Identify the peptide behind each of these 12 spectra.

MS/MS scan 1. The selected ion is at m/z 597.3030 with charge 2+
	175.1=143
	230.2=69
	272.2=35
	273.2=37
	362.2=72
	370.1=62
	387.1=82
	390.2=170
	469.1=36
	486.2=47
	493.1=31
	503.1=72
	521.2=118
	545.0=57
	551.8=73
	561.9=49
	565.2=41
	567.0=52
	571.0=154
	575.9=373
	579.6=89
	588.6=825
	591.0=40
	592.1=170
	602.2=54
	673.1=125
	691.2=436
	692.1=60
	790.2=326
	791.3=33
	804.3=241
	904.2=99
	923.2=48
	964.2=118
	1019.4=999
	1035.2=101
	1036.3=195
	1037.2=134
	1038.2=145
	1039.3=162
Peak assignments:
y_1+: 175.1
y_5+: 602.2
y_7+: 804.3
b_1+: 390.2
b_2+: 521.2
b_3+: 592.1
b_4+: 691.2
b_5+: 790.2
b_6+: 904.2
b_7+: 1019.4
y_2-H2O+: 272.2
y_2-NH3+: 273.2
y_3-NH3+: 387.1
y_4-NH3+: 486.2
a_1+: 362.2
a_2+: 493.1
y_6+ or b_4-H2O+: 673.1
prec-H2O++: 588.6
b_4+ 13C: 692.1
b_5+ 13C: 791.3
Best hit: [+229.1629]-C[+57.0215]MAVVNDR, probability 0.99

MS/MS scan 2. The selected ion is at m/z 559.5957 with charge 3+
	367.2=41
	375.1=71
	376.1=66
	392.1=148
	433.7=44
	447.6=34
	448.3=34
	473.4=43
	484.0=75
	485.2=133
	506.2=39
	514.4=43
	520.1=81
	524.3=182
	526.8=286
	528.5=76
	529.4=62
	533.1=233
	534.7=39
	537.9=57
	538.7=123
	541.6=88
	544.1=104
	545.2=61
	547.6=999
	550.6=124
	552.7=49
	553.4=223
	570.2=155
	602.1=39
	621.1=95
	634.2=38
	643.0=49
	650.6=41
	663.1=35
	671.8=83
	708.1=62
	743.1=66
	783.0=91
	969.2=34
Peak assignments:
y_3+: 392.1
y_4+: 520.1
y_5+: 621.1
y_7++: 447.6
b_6+: 969.2
b_6++: 485.2
b_10++: 671.8
b_8-H2O++: 570.2
b_9-H2O++: 634.2
prec-H2O+++: 553.4
Best hit: [+229.1629]-TMTGYWSTQGC[+57.0215]R, probability 0.99
Species: Mus musculus

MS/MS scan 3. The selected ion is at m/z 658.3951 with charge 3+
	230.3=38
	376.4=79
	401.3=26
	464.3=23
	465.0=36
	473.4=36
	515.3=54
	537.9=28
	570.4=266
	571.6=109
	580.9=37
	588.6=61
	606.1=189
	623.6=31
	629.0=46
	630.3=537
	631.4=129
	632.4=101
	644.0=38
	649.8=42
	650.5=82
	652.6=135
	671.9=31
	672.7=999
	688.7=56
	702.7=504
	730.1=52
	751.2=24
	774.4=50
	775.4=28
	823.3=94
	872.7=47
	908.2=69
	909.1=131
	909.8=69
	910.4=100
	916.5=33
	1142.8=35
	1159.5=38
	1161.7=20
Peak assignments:
y_1+: 376.4
y_2+: 473.4
y_3+: 570.4
y_5++: 537.9
y_6++: 588.6
y_8++: 672.7
y_9++: 730.1
y_11++: 823.3
b_3+: 515.3
b_4+: 630.3
b_9++: 702.7
b_10++: 751.2
prec-H2O+++: 652.6
y_3+ 13C: 571.6
b_4+ 13C: 631.4
Best hit: [+229.1629]-VGEDPATFK[+229.1629]PPK[+229.1629], probability 0.99

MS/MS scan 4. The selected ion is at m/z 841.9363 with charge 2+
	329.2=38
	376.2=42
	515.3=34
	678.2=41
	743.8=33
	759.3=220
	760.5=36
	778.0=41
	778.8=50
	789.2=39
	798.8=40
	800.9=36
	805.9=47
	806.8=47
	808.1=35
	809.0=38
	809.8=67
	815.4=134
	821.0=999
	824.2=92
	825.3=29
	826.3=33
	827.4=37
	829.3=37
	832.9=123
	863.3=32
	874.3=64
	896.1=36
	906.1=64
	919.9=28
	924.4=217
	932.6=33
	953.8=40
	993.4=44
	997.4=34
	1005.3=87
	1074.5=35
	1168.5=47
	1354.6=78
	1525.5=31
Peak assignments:
y_1+: 376.2
y_4+: 759.3
y_5+: 874.3
y_6+: 1005.3
y_7+: 1168.5
y_8+: 1354.6
b_1+: 329.2
b_2+: 515.3
b_5+: 924.4
prec-H2O++: 832.9
Best hit: [+229.1629]-VWYMDGYYK[+229.1629], probability 0.99
Species: Mus musculus

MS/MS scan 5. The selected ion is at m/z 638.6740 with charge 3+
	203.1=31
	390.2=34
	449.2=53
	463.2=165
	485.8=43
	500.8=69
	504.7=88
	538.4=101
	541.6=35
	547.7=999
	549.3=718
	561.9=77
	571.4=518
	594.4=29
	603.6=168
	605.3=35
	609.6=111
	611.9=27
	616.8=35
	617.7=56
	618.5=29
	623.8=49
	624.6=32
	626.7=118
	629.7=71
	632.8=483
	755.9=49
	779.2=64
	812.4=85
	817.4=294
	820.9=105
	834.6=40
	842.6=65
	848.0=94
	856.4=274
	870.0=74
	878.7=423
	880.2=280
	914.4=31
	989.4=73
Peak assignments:
y_2+: 203.1
y_6+: 817.4
y_8+: 989.4
y_10++: 623.8
b_6++: 463.2
b_8++: 549.3
b_10+++: 504.7
b_11++: 820.9
b_11+++: 547.7
b_12++: 856.4
b_12+++: 571.4
b_3-NH3+: 594.4
b_11-NH3++ or b_11-H2O++: 812.4
prec-H2O+++: 632.8
Best hit: [+229.1629]-QRPGQEGDK[+229.1629]GEAPS, probability 0.90
Species: Mus musculus

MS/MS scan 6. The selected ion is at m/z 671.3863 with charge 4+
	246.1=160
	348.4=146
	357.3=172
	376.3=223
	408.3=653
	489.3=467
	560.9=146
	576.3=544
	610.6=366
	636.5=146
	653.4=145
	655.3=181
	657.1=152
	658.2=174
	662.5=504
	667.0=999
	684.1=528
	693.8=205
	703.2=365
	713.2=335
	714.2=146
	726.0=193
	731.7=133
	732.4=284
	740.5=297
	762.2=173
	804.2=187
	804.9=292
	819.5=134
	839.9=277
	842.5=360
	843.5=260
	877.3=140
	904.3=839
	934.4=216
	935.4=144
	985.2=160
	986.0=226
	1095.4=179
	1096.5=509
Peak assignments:
y_1+: 376.3
y_2+: 489.3
y_3+: 576.3
y_4+: 713.2
y_4++: 357.3
y_13++: 934.4
b_3++: 408.3
b_6++: 610.6
b_7++: 684.1
b_8++: 740.5
b_9++: 804.9
b_10++: 839.9
b_11++: 904.3
b_12++: 986.0
b_13+++: 703.2
y_10++ or b_14+++: 732.4
prec-H2O++++: 667.0
y_4+ 13C: 714.2
Best hit: [+229.1629]-IK[+229.1629]DEFQFLQAQYHSLK[+229.1629], probability 0.99
Species: Mus musculus

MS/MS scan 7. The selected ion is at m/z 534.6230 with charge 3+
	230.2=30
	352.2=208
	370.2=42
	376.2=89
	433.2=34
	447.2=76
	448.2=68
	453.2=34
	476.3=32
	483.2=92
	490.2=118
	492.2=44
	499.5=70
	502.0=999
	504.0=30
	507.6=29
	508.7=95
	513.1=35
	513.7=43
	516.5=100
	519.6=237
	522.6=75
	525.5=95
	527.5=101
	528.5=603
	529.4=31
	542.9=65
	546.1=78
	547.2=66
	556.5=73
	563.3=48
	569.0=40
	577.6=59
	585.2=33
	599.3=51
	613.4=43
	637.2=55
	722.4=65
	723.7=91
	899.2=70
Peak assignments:
y_1+: 376.2
y_2+: 433.2
y_3+: 490.2
y_4+: 637.2
y_6+: 899.2
y_7++: 507.6
b_4++: 352.2
b_6++: 483.2
b_8++: 585.2
prec-H2O+++: 528.5
Best hit: [+229.1629]-RTTDMMFGGK[+229.1629], probability 0.99
Species: Mus musculus

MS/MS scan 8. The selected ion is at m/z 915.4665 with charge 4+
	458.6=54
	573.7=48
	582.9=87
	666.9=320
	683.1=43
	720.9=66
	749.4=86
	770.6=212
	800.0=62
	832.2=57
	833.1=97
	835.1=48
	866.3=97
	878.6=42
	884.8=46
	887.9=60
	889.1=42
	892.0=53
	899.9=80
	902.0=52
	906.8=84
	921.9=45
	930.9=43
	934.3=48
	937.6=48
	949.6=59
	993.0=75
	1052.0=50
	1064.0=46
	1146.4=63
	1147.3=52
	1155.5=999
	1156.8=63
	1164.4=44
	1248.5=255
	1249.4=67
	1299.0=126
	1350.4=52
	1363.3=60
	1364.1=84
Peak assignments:
y_10++: 720.9
y_11++: 749.4
y_12++: 800.0
y_14++: 899.9
y_15++: 949.6
y_18++: 1155.5
y_18+++: 770.6
y_19++: 1248.5
y_20++: 1299.0
y_20+++: 866.3
y_21++: 1363.3
b_7+: 934.3
b_9++: 582.9
b_14++: 930.9
b_10-H2O++: 666.9
b_14-H2O++: 921.9
Best hit: [+229.1629]-NSLFGSVETWPWQVLSTGGK[+229.1629]EDVSYEER, probability 0.90
Species: Mus musculus

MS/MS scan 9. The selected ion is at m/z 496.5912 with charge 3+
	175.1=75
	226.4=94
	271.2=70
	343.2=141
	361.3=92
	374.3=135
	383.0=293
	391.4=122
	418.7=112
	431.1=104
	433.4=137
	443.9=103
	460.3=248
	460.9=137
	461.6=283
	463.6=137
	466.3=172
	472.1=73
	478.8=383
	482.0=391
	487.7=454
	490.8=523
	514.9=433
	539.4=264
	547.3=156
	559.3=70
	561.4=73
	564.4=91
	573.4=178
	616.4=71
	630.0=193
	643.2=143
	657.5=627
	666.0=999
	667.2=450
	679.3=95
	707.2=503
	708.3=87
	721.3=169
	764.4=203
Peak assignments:
y_1+: 175.1
y_3+: 343.2
y_7++: 391.4
y_9++: 514.9
b_2+: 460.3
b_3+: 547.3
b_4+: 707.2
b_8++: 573.4
b_10++: 657.5
b_8-H2O++: 564.4
prec-H2O+++: 490.8
b_4+ 13C: 708.3
Best hit: [+229.1629]-TESC[+57.0215]PQGRPAR, probability 0.99
Species: Mus musculus

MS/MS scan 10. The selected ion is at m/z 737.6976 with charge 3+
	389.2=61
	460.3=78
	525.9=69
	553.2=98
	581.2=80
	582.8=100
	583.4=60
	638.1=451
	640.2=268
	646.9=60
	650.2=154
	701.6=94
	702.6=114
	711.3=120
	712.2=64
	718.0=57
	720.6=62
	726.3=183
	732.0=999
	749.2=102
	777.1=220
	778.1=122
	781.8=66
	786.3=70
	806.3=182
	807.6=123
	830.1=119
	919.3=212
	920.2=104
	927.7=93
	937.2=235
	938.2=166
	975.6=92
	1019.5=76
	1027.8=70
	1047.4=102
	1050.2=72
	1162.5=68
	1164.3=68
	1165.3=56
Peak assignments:
y_4+: 553.2
y_5+: 640.2
y_6++: 389.2
y_7+: 937.2
y_8++: 525.9
y_9+: 1164.3
y_9++: 582.8
y_10++: 646.9
y_13++: 781.8
y_15++: 927.7
b_3+: 650.2
b_4+: 749.2
b_5+: 806.3
b_7+: 1047.4
b_8++: 581.2
b_9++: 638.1
b_10++: 718.0
b_11++: 786.3
b_12++: 830.1
b_14++: 975.6
y_6+ or b_11-H2O++: 777.1
y_7-H2O+ or b_6+: 919.3
y_7+ 13C: 938.2
y_9+ 13C: 1165.3
Best hit: [+229.1629]-QYEVGLQNLC[+57.0215]HSYQSR, probability 0.99
Species: Mus musculus

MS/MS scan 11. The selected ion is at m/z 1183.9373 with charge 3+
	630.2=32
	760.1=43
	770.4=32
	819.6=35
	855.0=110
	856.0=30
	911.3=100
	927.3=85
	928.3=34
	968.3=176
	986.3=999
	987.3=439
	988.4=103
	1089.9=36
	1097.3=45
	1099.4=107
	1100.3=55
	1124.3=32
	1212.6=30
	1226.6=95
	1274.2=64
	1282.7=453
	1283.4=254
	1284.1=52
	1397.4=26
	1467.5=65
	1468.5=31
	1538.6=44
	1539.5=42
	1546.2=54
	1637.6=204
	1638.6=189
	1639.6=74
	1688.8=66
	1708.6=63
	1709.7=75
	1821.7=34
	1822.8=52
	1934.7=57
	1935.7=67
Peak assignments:
y_7+: 760.1
y_9+: 986.3
y_10+: 1099.4
y_11+: 1212.6
b_12+: 1467.5
b_13+: 1538.6
b_14+: 1637.6
b_15+: 1708.6
b_15++: 855.0
b_16+: 1821.7
b_16++: 911.3
b_17+: 1934.7
b_21++: 1226.6
b_22++: 1282.7
y_9-H2O+ or b_17++: 968.3
y_9+ 13C: 987.3
y_10+ 13C: 1100.3
b_12+ 13C: 1468.5
b_13+ 13C: 1539.5
b_15+ 13C: 1709.7
b_17+ 13C: 1935.7
Best hit: [+229.1629]-TSQDFSSLTEAAAVALIQDC[+57.0215]LLPETQAGEVR, probability 0.90
Species: Mus musculus

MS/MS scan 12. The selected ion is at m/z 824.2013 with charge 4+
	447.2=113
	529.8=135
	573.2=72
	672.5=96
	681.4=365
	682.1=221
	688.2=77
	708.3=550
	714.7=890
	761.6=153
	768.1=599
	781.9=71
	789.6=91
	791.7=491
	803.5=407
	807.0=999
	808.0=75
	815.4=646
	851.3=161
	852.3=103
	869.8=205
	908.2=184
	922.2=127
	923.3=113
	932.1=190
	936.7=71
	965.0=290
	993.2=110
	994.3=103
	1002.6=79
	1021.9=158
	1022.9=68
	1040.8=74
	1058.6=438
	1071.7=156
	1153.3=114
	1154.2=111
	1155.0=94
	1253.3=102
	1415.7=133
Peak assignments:
y_5+: 573.2
y_6+: 688.2
y_7+: 851.3
y_8+: 922.2
y_9+: 993.2
y_10+: 1153.3
b_13++: 936.7
b_14++: 965.0
b_15++: 1021.9
b_15+++: 681.4
b_16+++: 714.7
b_17+++: 768.1
b_19+++: 815.4
b_25+++: 1040.8
y_7+ 13C: 852.3
Best hit: [+229.1629]-RYQNLK[+229.1629]PIGSGAQGIVC[+57.0215]AAYDAVLDR, probability 0.99
Species: Mus musculus

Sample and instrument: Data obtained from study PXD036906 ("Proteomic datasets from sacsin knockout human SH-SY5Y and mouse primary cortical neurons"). The sample comes from Mus musculus. Protease for the digest: trypsin. Frag. method: CID. Fragment masses are of low resolution, good to about 0.5 m/z.